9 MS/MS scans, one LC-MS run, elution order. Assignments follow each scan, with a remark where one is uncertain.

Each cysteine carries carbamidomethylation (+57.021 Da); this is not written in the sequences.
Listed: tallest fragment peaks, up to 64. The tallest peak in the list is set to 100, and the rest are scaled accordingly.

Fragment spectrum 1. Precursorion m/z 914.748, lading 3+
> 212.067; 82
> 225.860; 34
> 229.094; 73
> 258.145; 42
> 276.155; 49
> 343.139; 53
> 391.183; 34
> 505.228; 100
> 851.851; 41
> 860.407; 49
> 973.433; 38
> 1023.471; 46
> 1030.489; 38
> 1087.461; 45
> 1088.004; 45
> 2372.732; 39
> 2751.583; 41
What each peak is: 276.155 y2 +EK, 391.183 y3 +D, 505.228 y4 +N, 860.407 y7 +NQI, 1023.471 y8 +Y, 229.094 b2 +NN, 343.139 b3 +N, 258.145 y2-H2O, 212.067 b2-NH3, 851.851 b15-NH3++
Candidate: NNNNINNNINHNNNTYNQINDEK
Certainty: 0.90
Competing matches: nothing close

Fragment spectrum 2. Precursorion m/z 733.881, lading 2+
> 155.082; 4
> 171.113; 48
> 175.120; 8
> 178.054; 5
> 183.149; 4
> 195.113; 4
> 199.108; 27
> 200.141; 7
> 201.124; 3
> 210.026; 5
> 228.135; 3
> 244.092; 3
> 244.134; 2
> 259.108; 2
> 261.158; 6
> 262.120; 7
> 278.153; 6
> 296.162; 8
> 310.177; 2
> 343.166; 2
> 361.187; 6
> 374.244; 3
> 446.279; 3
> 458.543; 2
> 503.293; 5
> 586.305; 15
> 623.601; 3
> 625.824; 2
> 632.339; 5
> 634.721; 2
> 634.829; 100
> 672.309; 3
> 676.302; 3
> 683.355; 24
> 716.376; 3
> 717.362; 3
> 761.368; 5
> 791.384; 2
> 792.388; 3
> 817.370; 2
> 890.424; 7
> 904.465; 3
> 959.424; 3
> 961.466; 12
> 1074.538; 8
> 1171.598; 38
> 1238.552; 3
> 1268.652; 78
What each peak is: 175.120 y1 +R, 503.293 y5, 632.339 y6 +E, 890.424 y8 +EE, 961.466 y9 +A, 1074.538 y10 +L, 1171.598 y11 +P, 586.305 y11++, 1268.652 y12 +P, 634.829 y12++, 683.355 y13++ +P, 199.108 b2 +TP, 296.162 b3 +P, 625.824 y12-H2O++, 278.153 b3-H2O, 171.113 a2, 195.113 internal PP
Candidate: TPPPLAEEEGLASR
Certainty: 0.99
Competing matches: nothing close

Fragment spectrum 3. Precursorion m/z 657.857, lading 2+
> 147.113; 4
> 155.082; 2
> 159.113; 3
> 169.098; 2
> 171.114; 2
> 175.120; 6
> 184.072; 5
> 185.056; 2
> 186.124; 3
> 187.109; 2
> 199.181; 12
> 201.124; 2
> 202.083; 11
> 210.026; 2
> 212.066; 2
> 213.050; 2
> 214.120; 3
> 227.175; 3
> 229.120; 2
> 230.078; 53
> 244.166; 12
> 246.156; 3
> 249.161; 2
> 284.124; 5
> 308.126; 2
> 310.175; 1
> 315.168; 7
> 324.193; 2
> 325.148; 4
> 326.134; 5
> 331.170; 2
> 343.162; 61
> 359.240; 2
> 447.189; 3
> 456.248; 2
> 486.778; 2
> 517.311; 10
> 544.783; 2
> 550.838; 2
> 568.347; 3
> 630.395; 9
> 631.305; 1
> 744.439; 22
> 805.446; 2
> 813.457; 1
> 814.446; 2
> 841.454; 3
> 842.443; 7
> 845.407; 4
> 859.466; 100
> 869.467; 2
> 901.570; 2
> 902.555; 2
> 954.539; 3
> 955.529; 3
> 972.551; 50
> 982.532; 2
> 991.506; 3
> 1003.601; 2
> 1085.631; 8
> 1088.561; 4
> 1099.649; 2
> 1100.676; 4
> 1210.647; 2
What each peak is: 175.120 y1 +R, 246.156 y2 +A, 359.240 y3 +I, 517.311 y5 +GT, 630.395 y6 +L, 744.439 y7 +N, 859.466 y8 +N(deam), 972.551 y9 +I, 486.778 y9++, 1085.631 y10 +L, 230.078 b2 +ND, 343.162 b3 +L, 456.248 b4 +I, 841.454 y8-H2O, 842.443 y8-NH3, 954.539 y9-H2O, 955.529 y9-NH3, 212.066 b2-H2O, 213.050 b2-NH3, 325.148 b3-H2O, 326.134 b3-NH3, 202.083 a2, 315.168 a3, 171.114 internal LG, 199.181 internal LI-CO, 201.124 internal DL-CO, 227.175 internal LI, 229.120 internal DL
Candidate: NDLIN(deam)NLGTIAR
Certainty: 0.98
Competing matches: nothing close

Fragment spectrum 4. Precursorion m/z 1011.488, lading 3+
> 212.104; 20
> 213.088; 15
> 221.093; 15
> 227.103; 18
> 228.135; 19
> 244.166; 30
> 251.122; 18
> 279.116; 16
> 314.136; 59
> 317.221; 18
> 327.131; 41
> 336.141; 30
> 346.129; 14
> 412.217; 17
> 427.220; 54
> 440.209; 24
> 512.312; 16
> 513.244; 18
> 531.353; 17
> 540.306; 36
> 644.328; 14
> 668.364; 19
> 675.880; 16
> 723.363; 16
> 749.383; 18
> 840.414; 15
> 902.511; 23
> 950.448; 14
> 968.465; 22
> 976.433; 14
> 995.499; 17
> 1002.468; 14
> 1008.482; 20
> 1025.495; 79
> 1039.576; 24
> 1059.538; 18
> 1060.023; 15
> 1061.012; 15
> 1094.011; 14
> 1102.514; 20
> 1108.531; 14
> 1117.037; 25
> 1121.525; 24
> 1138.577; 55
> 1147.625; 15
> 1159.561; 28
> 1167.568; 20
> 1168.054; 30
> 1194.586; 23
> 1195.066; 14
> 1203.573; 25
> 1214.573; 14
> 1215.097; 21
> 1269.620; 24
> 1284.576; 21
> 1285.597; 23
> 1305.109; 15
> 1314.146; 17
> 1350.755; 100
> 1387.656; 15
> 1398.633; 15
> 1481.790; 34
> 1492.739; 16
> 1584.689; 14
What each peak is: 317.221 y3 +LGK, 531.353 y5 +TL, 902.511 y8 +HYA, 1039.576 y9 +H, 1350.755 y12 +PLT, 675.880 y12++, 1481.790 y13 +M, 1059.538 y18++, 1117.037 y19++ +D, 1167.568 y20++ +T, 1108.531 y19-NH3++, 346.129 internal TDE
Candidate: IM(ox)FGYATDETENYMPLTHHYATLLGK
Certainty: 0.90
Competing matches: nothing close

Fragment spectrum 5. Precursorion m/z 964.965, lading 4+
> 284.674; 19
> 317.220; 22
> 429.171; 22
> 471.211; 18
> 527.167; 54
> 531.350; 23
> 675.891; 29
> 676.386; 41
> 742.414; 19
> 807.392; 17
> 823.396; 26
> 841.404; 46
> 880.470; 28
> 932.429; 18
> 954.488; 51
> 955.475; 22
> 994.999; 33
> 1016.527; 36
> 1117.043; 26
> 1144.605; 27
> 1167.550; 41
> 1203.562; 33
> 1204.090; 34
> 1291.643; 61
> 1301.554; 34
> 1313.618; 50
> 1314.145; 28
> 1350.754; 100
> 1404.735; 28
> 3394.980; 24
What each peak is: 317.220 y3 +LGK, 531.350 y5 +TL, 1350.754 y12, 994.999 y17++, 1117.043 y19++ +DE, 1167.550 y20++ +T, 841.404 b9, 954.488 b10 +I, 823.396 b9-H2O
Candidate: ELIGAGDQGIMFGYATDETENYMPLTHHYATLLGK
Certainty: 0.60
Competing matches: none of these - 0.40

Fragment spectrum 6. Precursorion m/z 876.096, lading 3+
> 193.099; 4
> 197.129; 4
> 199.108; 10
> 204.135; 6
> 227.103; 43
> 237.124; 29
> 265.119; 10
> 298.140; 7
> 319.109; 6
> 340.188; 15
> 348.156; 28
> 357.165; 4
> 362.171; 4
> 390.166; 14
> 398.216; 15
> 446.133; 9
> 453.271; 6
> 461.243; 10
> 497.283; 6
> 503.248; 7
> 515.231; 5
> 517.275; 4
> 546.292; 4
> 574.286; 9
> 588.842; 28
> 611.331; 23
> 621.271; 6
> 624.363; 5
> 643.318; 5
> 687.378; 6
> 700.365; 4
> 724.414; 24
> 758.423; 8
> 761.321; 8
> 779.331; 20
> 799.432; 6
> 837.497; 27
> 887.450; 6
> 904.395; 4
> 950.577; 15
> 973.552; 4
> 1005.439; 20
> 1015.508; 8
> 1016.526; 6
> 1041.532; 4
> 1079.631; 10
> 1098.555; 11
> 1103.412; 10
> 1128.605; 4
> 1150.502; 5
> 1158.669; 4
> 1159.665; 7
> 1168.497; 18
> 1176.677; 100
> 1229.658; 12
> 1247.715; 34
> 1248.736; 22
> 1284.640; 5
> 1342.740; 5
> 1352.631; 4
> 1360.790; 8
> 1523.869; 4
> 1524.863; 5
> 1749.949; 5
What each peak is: 204.135 y2 +GK, 398.216 y4 +GH, 497.283 y5 +V, 611.331 y6 +N, 724.414 y7 +L, 837.497 y8 +L, 950.577 y9 +I, 1079.631 y10 +E, 1176.677 y11 +P, 588.842 y11++, 1247.715 y12 +A, 624.363 y12++, 1360.790 y13 +I, 1523.869 y14 +Y, 1749.949 y16 +PE, 265.119 b2 +TY, 446.133 b3 +T(ph), 1103.412 b9, 1158.669 y11-H2O, 1159.665 y11-NH3, 348.156 b3-H3PO4, 461.243 b4-H3PO4, 621.271 b5-H3PO4, 779.331 b7-H3PO4, 1005.439 b9-H3PO4, 1168.497 b10-H3PO4, 1352.631 b12-H3PO4, 237.124 a2, 199.108 internal TP, 227.103 internal PE, 298.140 internal APE, 319.109 internal CGT, 340.188 internal PEI, 390.166 internal PEY, 453.271 internal PEIL, 503.248 internal PEYI, 574.286 internal PEYIA, 1524.863 y14 iso1
Candidate: TYT(ph)LCGTPEYIAPEILLNVGHGK
Certainty: 0.90
Competing matches: T(ph)YTLCGTPEYIAPEILLNVGHGK - 0.10
The fragments leave the site open.

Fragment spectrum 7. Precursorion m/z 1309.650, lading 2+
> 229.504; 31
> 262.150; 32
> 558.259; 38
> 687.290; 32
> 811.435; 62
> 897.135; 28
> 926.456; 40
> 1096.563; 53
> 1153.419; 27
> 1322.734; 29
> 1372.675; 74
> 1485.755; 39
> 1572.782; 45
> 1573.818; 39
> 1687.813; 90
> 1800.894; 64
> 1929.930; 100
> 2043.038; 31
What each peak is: 262.150 y2 +SR, 811.435 y7, 926.456 y8 +D, 1096.563 y10 +GI, 1372.675 y12 +FE, 1485.755 y13 +L, 1572.782 y14 +S, 1687.813 y15 +D, 1800.894 y16 +I, 1929.930 y17 +E, 2043.038 y18 +I, 558.259 b6-H2O
Candidate: SSTQATIEIDSLFEGIDYSVTVSR
Certainty: 0.90
Competing matches: nothing close

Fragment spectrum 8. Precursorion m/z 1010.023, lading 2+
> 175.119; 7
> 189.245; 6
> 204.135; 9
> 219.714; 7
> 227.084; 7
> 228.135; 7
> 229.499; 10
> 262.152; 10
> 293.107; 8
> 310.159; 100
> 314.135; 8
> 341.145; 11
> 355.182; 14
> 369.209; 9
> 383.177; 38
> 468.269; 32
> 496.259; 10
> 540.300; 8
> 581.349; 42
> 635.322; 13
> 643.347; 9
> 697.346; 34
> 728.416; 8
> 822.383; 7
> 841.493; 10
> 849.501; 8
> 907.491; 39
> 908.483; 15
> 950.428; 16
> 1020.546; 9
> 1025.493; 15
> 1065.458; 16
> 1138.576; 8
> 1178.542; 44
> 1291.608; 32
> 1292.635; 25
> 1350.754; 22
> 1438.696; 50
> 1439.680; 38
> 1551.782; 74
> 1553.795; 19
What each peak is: 175.119 y1 +R, 262.152 y2 +S, 635.322 y5 +EML, 950.428 y8 +EAD, 1065.458 y9 +D, 1178.542 y10 +L, 1438.696 y12 +FI, 1551.782 y13 +L, 468.269 b2 +LK(bio), 581.349 b3 +L, 728.416 b4 +F, 841.493 b5 +I
Candidate: LK(bio)LFILDEADEMLSR
Certainty: 0.90
Competing matches: nothing close

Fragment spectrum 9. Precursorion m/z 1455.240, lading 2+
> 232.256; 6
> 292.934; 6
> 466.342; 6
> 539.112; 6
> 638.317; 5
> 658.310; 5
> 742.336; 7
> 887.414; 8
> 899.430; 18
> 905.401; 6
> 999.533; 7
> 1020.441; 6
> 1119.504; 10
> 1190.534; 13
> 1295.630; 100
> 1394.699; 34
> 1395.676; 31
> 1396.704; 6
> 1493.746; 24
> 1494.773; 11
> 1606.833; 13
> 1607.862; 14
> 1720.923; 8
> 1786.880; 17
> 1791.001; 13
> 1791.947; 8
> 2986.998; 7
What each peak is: 638.317 y6, 899.430 y9 +GGF, 1295.630 y13, 1394.699 y14 +V, 1493.746 y15 +V, 1606.833 y16 +L, 1791.001 y18 +AL, 905.401 b9, 1020.441 b10 +D, 1119.504 b11 +V, 1190.534 b12 +A
Candidate: N(deam)MITGTSQADVALLVVPAEVGGFEGAFSK
Certainty: 0.80
Competing matches: none of these - 0.20

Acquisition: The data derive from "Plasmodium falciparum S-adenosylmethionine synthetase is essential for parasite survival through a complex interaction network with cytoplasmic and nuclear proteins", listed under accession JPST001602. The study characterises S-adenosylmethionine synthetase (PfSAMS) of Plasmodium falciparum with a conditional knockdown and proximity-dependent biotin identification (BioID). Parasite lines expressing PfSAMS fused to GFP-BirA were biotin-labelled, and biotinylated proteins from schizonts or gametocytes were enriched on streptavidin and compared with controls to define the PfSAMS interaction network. The sample: organism: Plasmodium falciparum; strain: NF54; extract: streptavidin pull-down of biotinylated proteins; method: nanoLC-MS/MS Orbitrap Exploris 480 DDA positive mode. The protease used was trypsin. Fragmentation mode: HCD.